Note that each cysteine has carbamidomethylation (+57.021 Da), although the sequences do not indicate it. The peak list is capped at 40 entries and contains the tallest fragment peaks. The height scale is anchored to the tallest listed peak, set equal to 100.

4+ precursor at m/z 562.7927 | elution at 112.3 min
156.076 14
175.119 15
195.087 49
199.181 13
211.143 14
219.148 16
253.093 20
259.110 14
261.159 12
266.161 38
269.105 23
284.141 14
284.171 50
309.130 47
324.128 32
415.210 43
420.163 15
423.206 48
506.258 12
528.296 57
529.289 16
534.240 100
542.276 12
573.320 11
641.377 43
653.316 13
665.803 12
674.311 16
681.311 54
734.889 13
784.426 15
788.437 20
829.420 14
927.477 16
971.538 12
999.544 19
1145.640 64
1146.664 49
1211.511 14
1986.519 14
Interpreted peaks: y2 +HK at 284.171, y3 +M at 415.210, y4 +I at 528.296, y5 +L at 641.377, y6 +F at 788.437, y9 +PFL at 1145.640, y9²⁺ at 573.320, y12²⁺ +ADH at 734.889, y13²⁺ +V at 784.426, b2 +GH at 195.087, b4 +GG at 309.130, b6 +PQ at 534.240, b7 +F at 681.311, b13²⁺ at 674.311, y2-H2O at 266.161, b6-NH3²⁺ at 259.110, b13-NH3²⁺ at 665.803, a7 at 653.316, int DH at 253.093, int FL at 261.159, int MH at 269.105, int ADH at 324.128
What it could be: {"GHGGPQFVADHPFLFLIMHK": "99%"}
Modified residues: none
Error: +0.2 ppm
Share of listed intensity explained: 69%
Bond coverage: 12 of 19
Source protein: Plasminogen activator inhibitor 2 (SERPINB2, P05120)
Species: Homo sapiens
Neutral mass: 2247.142 Da

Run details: Sample species: Homo sapiens. Sample details: material: monocyte culture supernatant (secretome); method: SDS-PAGE in-gel digest, nanoLC-MS/MS Q Exactive HCD, label-free. Frag. method: HCD.